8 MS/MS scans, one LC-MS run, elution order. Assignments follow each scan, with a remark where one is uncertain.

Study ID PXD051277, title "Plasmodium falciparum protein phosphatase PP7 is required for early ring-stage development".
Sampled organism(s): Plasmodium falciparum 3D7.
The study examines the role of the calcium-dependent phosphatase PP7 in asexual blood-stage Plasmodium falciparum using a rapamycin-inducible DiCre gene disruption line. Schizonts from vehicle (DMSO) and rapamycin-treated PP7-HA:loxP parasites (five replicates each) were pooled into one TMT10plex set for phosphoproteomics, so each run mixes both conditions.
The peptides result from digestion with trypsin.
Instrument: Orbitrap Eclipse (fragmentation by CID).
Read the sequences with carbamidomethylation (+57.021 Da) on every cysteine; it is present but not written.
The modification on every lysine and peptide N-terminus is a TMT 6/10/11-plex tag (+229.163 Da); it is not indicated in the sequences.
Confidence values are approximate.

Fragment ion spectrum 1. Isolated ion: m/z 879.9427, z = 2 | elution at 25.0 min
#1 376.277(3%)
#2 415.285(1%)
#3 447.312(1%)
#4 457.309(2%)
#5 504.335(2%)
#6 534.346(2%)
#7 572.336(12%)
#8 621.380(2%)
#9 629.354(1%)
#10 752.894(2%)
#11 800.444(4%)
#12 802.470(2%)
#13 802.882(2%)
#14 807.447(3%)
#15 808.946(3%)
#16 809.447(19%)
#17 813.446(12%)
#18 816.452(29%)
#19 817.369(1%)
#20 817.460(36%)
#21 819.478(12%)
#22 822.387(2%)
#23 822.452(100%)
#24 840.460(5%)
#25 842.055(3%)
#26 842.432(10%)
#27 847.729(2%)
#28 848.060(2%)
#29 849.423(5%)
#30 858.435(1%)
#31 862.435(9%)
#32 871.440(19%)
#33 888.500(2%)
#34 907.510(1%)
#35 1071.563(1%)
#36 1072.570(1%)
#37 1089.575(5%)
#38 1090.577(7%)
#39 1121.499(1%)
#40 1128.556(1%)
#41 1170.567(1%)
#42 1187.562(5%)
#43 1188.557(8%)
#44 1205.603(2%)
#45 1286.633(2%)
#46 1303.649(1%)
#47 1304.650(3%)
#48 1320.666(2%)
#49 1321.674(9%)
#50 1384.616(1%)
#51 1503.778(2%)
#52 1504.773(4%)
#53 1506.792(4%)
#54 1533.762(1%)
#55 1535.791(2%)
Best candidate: ARDGGSS[+79.9663]PTSSAK
Posterior probability: 80%
Not ruled out: ARDGGS[+79.9663]SPTSSAK (15%)
Same sequence; the site is what is uncertain.
Source protein: Probable ATP-dependent 6-phosphofructokinase (PF3D7_0915400, Q8I2Z8)
Species: Plasmodium falciparum
Assignments, taking the likeliest candidate:
| m/z | ion |
|---|---|
| 376.277 | y1 |
| 447.312 | y2 |
| 534.346 | y3 |
| 621.380 | y4 |
| 819.478 | y6 |
| 1187.562 | y10 |
| 457.309 | b2 |
| 572.336 | b3 |
| 629.354 | b4 |
| 888.500 | y7-H3PO4 |
| 1089.575 | y10-H3PO4 |
| 842.432 | b7-H3PO4 |

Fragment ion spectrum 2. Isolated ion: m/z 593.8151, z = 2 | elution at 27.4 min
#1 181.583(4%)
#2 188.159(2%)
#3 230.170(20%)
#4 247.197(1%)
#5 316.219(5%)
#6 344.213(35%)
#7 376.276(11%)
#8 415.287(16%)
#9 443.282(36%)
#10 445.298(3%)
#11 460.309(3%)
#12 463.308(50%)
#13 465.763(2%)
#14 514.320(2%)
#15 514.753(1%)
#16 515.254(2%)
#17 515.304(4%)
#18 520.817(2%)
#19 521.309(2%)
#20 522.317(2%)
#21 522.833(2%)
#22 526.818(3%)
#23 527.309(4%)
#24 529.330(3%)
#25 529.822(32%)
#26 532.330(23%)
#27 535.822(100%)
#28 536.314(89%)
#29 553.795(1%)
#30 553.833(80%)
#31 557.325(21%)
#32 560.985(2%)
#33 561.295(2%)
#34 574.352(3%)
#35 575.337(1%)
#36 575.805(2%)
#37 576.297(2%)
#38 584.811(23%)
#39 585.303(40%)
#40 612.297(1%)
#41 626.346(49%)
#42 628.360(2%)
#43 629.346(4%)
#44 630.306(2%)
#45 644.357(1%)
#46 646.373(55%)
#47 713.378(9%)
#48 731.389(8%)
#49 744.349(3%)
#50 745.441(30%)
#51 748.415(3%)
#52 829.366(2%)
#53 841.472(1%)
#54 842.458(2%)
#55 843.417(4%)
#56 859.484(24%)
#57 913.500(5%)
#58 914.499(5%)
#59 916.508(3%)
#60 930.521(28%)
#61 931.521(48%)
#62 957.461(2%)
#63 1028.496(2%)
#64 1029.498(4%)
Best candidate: NS[+79.9663]GVGSK
Posterior probability: 75%
Not ruled out: NSGVGS[+79.9663]K (15%)
Same sequence; the site is what is uncertain.
Source protein: Uncharacterized protein (PF3D7_1248700, Q8I4U7)
Species: Plasmodium falciparum
Assignments, taking the likeliest candidate:
| m/z | ion |
|---|---|
| 376.276 | y1 |
| 463.308 | y2 |
| 843.417 | y6 |
| 344.213 | b1 |
| 445.298 | y2-H2O |
| 745.441 | y6-H3PO4 |
| 626.346 | b5-H3PO4 |
| 713.378 | b6-H3PO4 |
| 316.219 | a1 |
| 584.811 | prec-H2O 2+ |
| 585.303 | prec-NH3 2+ |
| 230.170 | cleaved tag |

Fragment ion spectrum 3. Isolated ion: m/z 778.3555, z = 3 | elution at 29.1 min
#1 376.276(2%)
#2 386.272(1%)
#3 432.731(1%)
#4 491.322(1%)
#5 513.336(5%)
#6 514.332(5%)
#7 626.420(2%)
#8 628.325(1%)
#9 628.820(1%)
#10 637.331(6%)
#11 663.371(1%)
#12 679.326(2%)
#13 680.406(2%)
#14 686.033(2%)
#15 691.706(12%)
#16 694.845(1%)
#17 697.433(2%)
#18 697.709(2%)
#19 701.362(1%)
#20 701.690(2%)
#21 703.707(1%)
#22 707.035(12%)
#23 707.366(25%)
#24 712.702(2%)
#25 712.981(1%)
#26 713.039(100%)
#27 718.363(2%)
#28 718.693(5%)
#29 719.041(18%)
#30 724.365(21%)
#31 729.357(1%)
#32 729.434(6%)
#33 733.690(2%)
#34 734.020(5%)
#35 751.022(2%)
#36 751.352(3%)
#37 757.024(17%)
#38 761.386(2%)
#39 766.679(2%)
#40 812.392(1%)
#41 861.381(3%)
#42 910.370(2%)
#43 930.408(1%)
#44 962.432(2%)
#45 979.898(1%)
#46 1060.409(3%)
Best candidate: RQPS[+79.9663]S[+79.9663]DNANNSM[+15.9949]IHK
Posterior probability: 85%
Not ruled out: something else (15%)
Formula: C83[13C]8H153N27[15N]2O36P2S
Source protein: Uncharacterized protein (PF3D7_1312800, Q8IEJ4)
Species: Plasmodium falciparum
Stretches of unproven order: P3-S5, N7-M12
Assignments:
| m/z | ion |
|---|---|
| 376.276 | y1 |
| 513.336 | y2 |
| 626.420 | y3 |
| 637.331 | y9 2+ |
| 694.845 | y10 2+ |
| 910.370 | y13 2+ |
| 386.272 | b1 |
| 514.332 | b2 |
| 1060.409 | b6 |
| 628.325 | y9-H2O 2+ |
| 628.820 | y9-NH3 2+ |
| 729.357 | y11-H3PO4 2+ |
| 861.381 | y13-H3PO4 2+ |
| 680.406 | b4-H3PO4 |
| 962.432 | b6-H3PO4 |
| 930.408 | b14-H3PO4 2+ |
| 757.024 | prec-CH4SO 3+ |

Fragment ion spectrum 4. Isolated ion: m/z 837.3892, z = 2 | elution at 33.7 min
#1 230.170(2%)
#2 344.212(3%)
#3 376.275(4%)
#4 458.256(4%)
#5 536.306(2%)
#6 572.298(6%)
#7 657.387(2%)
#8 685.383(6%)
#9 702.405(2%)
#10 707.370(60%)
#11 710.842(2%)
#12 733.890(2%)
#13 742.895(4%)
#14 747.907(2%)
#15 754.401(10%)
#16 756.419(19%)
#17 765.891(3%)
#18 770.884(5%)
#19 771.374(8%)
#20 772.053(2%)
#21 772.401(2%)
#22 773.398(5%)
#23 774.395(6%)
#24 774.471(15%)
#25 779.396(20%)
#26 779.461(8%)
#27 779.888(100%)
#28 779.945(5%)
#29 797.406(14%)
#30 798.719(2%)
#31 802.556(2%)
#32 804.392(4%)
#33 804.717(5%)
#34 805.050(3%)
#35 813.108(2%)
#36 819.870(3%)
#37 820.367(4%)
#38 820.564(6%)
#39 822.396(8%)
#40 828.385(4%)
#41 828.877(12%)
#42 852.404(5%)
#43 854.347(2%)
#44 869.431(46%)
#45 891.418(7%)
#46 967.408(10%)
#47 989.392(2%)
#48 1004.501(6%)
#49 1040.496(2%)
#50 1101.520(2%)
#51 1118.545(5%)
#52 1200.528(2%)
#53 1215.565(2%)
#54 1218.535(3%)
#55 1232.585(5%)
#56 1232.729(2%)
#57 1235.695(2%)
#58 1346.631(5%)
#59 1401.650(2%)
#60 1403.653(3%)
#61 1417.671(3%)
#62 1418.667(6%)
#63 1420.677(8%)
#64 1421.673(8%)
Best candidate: NNNLS[+79.9663]DGNCK
Posterior probability: 99%
Not ruled out: none found
Formula: C58[13C]8H111N18[15N]2O26PS
Source protein: KIF-binding protein (PF3D7_1326900, C0H5E2)
Species: Plasmodium falciparum
Stretches of unproven order: G7-N8
Assignments:
| m/z | ion |
|---|---|
| 376.275 | y1 |
| 536.306 | y2 |
| 707.370 | y4 |
| 822.396 | y5 |
| 989.392 | y6 |
| 344.212 | b1 |
| 458.256 | b2 |
| 572.298 | b3 |
| 685.383 | b4 |
| 967.408 | b6 |
| 804.392 | y5-H2O |
| 891.418 | y6-H3PO4 |
| 1004.501 | y7-H3PO4 |
| 1118.545 | y8-H3PO4 |
| 1232.585 | y9-H3PO4 |
| 754.401 | b5-H3PO4 |
| 869.431 | b6-H3PO4 |
| 1040.496 | b8-H3PO4 |
| 1200.528 | b9-H3PO4 |
| 657.387 | a4 |
| 828.385 | prec-H2O 2+ |
| 828.877 | prec-NH3 2+ |
| 230.170 | cleaved tag |

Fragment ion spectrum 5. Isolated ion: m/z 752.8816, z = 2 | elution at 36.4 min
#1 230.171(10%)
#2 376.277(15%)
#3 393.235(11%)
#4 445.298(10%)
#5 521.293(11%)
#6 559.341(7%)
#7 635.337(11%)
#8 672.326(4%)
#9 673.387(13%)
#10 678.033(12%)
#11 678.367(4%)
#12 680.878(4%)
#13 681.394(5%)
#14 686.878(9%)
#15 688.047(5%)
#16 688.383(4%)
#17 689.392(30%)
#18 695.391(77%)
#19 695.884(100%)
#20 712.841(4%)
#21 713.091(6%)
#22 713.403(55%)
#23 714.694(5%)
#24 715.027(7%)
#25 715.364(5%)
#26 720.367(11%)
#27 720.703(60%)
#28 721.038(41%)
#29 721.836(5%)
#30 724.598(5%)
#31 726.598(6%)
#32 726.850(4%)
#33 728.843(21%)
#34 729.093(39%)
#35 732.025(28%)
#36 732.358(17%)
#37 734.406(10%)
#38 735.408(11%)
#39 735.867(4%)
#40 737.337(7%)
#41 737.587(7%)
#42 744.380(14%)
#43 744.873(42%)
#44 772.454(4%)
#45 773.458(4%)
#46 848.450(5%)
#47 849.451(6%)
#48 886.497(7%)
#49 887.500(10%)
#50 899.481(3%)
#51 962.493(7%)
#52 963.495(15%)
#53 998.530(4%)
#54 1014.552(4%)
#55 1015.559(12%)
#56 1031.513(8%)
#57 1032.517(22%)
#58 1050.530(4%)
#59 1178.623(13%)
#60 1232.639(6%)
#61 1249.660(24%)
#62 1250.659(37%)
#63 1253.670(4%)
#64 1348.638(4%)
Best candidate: YQNVNNS[+79.9663]K
Posterior probability: 90%
Not ruled out: none found
Formula: C56[13C]8H104N15[15N]2O22P
Source protein: Guanylate cyclase alpha (GCalpha, Q8IHY1)
Species: Plasmodium falciparum
Stretches of unproven order: none
Assignments:
| m/z | ion |
|---|---|
| 376.277 | y1 |
| 393.235 | b1 |
| 521.293 | b2 |
| 635.337 | b3 |
| 734.406 | b4 |
| 848.450 | b5 |
| 962.493 | b6 |
| 445.298 | y2-H3PO4 |
| 559.341 | y3-H3PO4 |
| 673.387 | y4-H3PO4 |
| 772.454 | y5-H3PO4 |
| 886.497 | y6-H3PO4 |
| 1014.552 | y7-H3PO4 |
| 1031.513 | b7-H3PO4 |
| 230.171 | cleaved tag |

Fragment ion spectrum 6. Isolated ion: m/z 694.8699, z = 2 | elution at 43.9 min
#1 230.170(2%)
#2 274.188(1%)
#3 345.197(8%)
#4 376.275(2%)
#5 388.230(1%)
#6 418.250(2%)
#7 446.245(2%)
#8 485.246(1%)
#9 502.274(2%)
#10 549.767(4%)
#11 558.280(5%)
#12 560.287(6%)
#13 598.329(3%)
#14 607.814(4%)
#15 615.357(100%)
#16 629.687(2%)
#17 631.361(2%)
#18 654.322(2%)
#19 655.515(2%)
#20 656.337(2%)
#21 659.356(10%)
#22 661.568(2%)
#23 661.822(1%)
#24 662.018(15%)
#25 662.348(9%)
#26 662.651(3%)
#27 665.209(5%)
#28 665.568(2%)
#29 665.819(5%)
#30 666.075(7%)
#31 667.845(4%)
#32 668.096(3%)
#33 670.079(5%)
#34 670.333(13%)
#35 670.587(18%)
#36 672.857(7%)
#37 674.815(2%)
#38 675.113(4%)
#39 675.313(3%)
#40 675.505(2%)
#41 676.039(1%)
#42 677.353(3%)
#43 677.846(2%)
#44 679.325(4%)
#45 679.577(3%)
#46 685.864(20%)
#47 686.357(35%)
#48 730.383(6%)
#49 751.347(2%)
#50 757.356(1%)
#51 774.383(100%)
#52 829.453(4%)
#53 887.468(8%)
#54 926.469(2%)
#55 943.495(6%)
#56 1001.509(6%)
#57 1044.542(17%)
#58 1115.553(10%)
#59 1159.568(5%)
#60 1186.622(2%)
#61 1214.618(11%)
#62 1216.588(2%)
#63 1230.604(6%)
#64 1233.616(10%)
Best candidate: DTNVDLNNVR
Posterior probability: 99%
Not ruled out: none found
Formula: C54[13C]4H98N17[15N]O21
Source protein: T-complex protein 1 subunit delta (PF3D7_1357800, C0H5I7)
Species: Plasmodium falciparum
Stretches of unproven order: none
Assignments:
| m/z | ion |
|---|---|
| 274.188 | y2 |
| 388.230 | y3 |
| 502.274 | y4 |
| 615.357 | y5 |
| 730.383 | y6 |
| 829.453 | y7 |
| 943.495 | y8 |
| 1044.542 | y9 |
| 345.197 | b1 |
| 446.245 | b2 |
| 560.287 | b3 |
| 659.356 | b4 |
| 774.383 | b5 |
| 887.468 | b6 |
| 1001.509 | b7 |
| 1115.553 | b8 |
| 1214.618 | b9 |
| 485.246 | y4-NH3 |
| 598.329 | y5-NH3 |
| 926.469 | y8-NH3 |
| 757.356 | b5-NH3 |
| 418.250 | a2 |
| 631.361 | a4 |
| 1186.622 | a9 |
| 685.864 | prec-H2O 2+ |
| 686.357 | prec-NH3 2+ |
| 230.170 | cleaved tag |

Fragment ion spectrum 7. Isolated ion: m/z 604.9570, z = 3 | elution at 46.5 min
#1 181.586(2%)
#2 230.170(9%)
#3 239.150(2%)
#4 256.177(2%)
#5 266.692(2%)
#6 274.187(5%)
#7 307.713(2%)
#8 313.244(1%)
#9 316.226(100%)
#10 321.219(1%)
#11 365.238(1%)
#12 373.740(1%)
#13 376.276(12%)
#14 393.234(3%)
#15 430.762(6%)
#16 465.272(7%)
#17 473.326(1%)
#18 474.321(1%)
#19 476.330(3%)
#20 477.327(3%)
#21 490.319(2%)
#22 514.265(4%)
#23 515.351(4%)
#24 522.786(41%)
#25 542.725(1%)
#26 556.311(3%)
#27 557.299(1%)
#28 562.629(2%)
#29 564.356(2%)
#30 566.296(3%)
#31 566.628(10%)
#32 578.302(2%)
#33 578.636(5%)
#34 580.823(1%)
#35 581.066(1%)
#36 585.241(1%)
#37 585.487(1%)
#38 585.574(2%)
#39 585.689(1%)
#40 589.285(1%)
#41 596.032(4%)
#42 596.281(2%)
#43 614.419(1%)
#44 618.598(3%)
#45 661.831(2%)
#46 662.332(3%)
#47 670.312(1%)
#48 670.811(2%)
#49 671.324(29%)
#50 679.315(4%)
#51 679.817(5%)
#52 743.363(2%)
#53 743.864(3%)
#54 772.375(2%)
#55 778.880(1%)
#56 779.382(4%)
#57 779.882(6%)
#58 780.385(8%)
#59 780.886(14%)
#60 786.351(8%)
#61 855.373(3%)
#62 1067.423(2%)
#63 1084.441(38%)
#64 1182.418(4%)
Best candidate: YYDDS[+79.9663]NDVRK
Posterior probability: 99%
Not ruled out: none found
Formula: C70[13C]8H120N17[15N]2O28P
Source protein: U3 small nucleolar RNA-associated protein 12, putative (PF3D7_1448000, Q8IKZ5)
Species: Plasmodium falciparum
Stretches of unproven order: Y2-D3
Assignments:
| m/z | ion |
|---|---|
| 376.276 | y1 |
| 266.692 | y2 2+ |
| 316.226 | y3 2+ |
| 373.740 | y4 2+ |
| 430.762 | y5 2+ |
| 514.265 | y6 2+ |
| 393.234 | b1 |
| 671.324 | b3 |
| 786.351 | b4 |
| 1182.418 | b7 |
| 515.351 | y2-NH3 |
| 614.419 | y3-NH3 |
| 307.713 | y3-NH3 2+ |
| 465.272 | y6-H3PO4 2+ |
| 522.786 | y7-H3PO4 2+ |
| 661.831 | y9-H3PO4 2+ |
| 855.373 | b5-H3PO4 |
| 1084.441 | b7-H3PO4 |
| 670.312 | b9-H3PO4 2+ |
| 365.238 | a1 |
| 256.177 | VR internal |
| 230.170 | cleaved tag |
| 662.332 | y9-H3PO4 2+ 13C |
| 670.811 | b9-H3PO4 2+ 13C |

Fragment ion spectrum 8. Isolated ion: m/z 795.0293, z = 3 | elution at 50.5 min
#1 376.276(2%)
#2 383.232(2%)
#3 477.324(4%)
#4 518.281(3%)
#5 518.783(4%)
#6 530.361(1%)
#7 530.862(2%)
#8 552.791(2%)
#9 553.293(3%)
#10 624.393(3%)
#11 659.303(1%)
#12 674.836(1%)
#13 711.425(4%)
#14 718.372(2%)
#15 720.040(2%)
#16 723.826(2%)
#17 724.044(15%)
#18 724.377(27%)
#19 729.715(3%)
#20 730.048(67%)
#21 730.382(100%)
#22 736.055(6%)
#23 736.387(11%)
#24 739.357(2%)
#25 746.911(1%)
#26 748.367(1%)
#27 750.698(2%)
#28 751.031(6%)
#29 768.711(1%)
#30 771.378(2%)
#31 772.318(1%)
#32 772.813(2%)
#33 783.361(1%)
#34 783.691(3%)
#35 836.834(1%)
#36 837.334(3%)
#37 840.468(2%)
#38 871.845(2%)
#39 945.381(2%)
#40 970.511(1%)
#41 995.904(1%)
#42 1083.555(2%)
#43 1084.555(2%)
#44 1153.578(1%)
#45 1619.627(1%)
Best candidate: EHIRSNS[+79.9663]S[+79.9663]NEESFTK
Posterior probability: 50%
Not ruled out: EHIRS[+79.9663]NSS[+79.9663]NEESFTK (35%); something else (15%)
Same sequence; the site is what is uncertain.
Source protein: Serine/threonine-protein phosphatase (PF3D7_1018200, C6S3C9)
Species: Plasmodium falciparum
Assignments, taking the likeliest candidate:
| m/z | ion |
|---|---|
| 376.276 | y1 |
| 477.324 | y2 |
| 624.393 | y3 |
| 711.425 | y4 |
| 840.468 | y5 |
| 1083.555 | y7 |
| 383.232 | b4 2+ |
| 772.318 | b10 2+ |
| 836.834 | b11 2+ |
| 518.281 | b7-H3PO4 2+ |
| 518.783 | b7-H3PO4 2+ 13C |
| 772.813 | b10 2+ 13C |
| 1084.555 | y7 13C |